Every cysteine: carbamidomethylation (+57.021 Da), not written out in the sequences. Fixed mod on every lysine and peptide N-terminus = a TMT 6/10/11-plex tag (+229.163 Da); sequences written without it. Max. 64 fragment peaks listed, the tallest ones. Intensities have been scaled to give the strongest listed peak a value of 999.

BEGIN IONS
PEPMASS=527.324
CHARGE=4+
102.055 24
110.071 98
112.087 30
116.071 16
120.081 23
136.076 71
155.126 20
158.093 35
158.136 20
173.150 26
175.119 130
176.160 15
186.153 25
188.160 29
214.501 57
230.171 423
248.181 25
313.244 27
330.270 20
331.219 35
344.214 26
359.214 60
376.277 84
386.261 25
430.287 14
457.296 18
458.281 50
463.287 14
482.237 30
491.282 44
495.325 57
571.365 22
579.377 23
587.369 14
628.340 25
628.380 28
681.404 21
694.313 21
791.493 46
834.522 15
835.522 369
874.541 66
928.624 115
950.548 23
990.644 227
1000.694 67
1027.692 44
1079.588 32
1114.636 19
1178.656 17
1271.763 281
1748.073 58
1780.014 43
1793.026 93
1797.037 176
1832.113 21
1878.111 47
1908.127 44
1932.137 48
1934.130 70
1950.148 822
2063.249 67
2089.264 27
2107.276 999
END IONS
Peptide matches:
1) EVIKVEDTTKTR: very high
Molecular formula: C84[13C]12H167N20[15N]3O28
Theoretical neutral mass: 2105.2665 Da
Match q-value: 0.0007
Protein match: Armadillo repeat-containing X-linked protein 5 (ARMCX5, Q6P1M9)
Organism: Homo sapiens
Order not shown by the fragments: T8-T11
Ion assignments: 102.06 is immonium E, 112.09 is immonium R-NH3, 158.09 is y1-NH3, 175.12 is y1, 230.17 is cleaved tag, 331.22 is a1, 359.21 is b1, 430.29 is a2, 458.28 is b2, 571.37 is b3, 835.52 is y5, 874.54 is y11^2+, 928.62 is b4, 950.55 is y6, 1027.69 is b5, 1079.59 is y7, 1178.66 is y8, 1271.76 is b7, 1748.07 is y11

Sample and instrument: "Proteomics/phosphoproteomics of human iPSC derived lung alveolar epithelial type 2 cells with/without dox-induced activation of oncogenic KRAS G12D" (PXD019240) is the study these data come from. This sample is of Homo sapiens origin. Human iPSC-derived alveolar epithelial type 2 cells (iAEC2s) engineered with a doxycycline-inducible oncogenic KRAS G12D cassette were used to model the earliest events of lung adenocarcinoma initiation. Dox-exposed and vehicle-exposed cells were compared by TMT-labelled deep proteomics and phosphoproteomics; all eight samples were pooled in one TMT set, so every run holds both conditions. Experimental condition: strain: iPSC line with NKX2-1 GFP and SFTPC tdTomato reporters; material: iPSC-derived alveolar epithelial type 2 cells; genotype: doxycycline-inducible KRAS G12D in AAVS1; extract: whole proteome; tmt mix: doxycycline vs vehicle. The protein sample was treated with trypsin for digestion. Instrument | Q Exactive HF-X. The peak lists were processed by MaxQuant, which moves fragments of known charge to their 1+ m/z.